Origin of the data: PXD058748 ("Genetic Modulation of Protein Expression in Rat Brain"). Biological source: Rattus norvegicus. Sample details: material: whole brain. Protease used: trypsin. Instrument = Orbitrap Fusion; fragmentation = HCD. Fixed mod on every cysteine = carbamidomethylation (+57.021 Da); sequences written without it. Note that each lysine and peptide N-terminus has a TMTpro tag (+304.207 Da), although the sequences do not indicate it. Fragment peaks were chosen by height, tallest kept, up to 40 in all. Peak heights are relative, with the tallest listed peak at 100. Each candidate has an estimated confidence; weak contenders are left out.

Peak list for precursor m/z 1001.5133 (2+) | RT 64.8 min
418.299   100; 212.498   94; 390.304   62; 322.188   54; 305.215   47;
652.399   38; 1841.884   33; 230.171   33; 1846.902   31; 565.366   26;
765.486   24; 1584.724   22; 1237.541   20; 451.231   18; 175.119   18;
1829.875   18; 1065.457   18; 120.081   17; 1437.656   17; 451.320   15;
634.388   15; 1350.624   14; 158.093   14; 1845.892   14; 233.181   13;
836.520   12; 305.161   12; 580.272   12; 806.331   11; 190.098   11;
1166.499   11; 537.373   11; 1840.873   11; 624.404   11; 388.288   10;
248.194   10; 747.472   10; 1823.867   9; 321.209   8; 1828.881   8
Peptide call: LFSLATGGQNEEEFR - 99%
PTMs: only the fixed ones
Precursor mass error: -0.4 ppm
Intensity explained: 66%
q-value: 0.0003
Precursor neutral mass: 2001.012 Da
Explained peaks:
immonium F 120.081
y1-NH3 158.093
y1 175.119
y2-NH3 305.161
cleaved tag 305.215
y2 322.188
a1 390.304
b1 418.299
y3 451.231
a2 537.373
b2 565.366
y4 580.272
a3 624.404
b3-H2O 634.388
b3 652.399
b4-H2O 747.472
b4 765.486
y6-NH3 806.331
b5 836.520
y9 1065.457
y10 1166.499
y11 1237.541
y12 1350.624
y13 1437.656
y14 1584.724